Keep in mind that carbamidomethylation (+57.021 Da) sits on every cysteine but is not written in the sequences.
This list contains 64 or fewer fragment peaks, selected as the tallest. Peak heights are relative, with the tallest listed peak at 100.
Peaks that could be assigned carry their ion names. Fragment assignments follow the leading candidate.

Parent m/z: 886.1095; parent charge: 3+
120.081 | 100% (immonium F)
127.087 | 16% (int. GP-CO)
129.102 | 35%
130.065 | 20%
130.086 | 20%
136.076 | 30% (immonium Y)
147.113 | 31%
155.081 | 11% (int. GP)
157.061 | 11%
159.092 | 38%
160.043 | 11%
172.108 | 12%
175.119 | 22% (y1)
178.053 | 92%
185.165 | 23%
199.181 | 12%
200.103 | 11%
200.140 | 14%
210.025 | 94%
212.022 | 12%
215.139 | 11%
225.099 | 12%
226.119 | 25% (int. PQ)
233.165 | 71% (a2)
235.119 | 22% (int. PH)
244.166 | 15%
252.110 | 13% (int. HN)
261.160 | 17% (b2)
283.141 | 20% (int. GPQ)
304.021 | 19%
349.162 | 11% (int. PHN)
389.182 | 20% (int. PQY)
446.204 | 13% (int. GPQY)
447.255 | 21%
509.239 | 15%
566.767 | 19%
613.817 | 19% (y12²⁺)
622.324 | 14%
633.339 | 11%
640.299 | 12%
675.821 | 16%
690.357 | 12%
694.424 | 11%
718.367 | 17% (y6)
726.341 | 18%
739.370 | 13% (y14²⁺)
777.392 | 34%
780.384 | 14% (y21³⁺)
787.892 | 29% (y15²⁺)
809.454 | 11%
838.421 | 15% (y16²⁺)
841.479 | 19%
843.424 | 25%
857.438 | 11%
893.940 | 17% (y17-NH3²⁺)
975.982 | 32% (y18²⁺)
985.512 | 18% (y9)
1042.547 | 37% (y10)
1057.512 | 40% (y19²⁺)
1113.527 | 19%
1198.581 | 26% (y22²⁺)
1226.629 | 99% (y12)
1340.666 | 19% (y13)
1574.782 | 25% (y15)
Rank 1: FLGPQYFQTPHNPSGPGLGNQLMR
ID confidence: 0.99
Chemical formula: C120H178N34O33S | Theoretical neutral mass: 2655.3016 Da | Intensity explained: 52% | Bonds covered: 13 of 23 | Protein: Cohesin subunit SA-3 (STAG3, Q9UJ98) | Position in protein: 1149-1172 | Organism: Homo sapiens | Observed mass: 2655.307 Da

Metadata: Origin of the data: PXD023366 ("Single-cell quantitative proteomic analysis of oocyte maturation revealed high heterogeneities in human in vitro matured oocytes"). The origin of the sample is Homo sapiens. The sample: material: oocyte (single cell); time: metaphase II; treatment: in vitro maturation. The proteins were cleaved with trypsin. Acquired on Q Exactive HF with HCD.